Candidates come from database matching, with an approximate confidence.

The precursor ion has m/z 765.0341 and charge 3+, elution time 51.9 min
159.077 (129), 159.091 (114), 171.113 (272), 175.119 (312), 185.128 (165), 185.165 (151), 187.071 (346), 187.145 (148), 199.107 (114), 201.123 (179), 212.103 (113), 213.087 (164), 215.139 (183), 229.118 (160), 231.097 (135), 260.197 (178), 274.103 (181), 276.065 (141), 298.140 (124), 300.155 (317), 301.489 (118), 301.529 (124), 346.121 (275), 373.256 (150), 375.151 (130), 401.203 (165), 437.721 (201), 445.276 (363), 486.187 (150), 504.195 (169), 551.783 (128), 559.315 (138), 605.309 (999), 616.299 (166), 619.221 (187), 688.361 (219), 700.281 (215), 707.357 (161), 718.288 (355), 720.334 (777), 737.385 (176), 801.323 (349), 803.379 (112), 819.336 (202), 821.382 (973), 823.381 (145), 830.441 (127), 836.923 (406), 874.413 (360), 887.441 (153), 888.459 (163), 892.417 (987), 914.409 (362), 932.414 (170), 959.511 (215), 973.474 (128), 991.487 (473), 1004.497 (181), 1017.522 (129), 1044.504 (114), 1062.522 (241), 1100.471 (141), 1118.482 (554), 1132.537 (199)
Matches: {"SGETEDVTIADLAVATN[Deamidated]C[Carbamidomethyl]GQIK": "99%"}
Elemental formula: C94H157N25O39S
Theoretical neutral mass: 2292.0791 Da
Intensity explained: 71%
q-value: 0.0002
Protein's organism: Streptomyces peucetius
Order not shown by the fragments: S1-E3, A10-D11, G19-Q20, I21-K22
Marked peaks: 605.31 -> y5, 892.42 -> y8, 821.38 -> y7, 720.33 -> y6, 1118.48 -> b11, 991.49 -> y9, 445.28 -> y4, 914.41 -> b9-H2O, 874.41 -> y8-H2O, 718.29 -> b7, 801.32 -> b8-H2O, 187.07 -> int GE, 300.16 -> int IAD, 171.11 -> int AV, 1062.52 -> y10, 700.28 -> b7-H2O, 819.34 -> b8, 619.22 -> b6, 215.14 -> int TI, 274.10 -> b3, 201.12 -> int VT, 260.20 -> y2, 932.41 -> b9, 504.20 -> b5, 185.13 -> int IA, 401.20 -> int TIAD, 213.09 -> int ET-H2O, 229.12 -> int DL, 486.19 -> b5-H2O, 187.15 -> int TI-CO, 1100.47 -> b11-H2O, 276.07 -> int N[Deamidated]C[Carbamidomethyl], 231.10 -> int ET, 375.15 -> b4, 159.08 -> int GE-CO, 973.47 -> y9-H2O, 1044.50 -> y10-H2O

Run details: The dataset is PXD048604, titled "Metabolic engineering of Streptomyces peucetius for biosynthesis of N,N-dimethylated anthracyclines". The sample comes from Streptomyces peucetius subsp. caesius. Digestion enzyme: trypsin. Instrument: Q Exactive HF; fragmentation: HCD.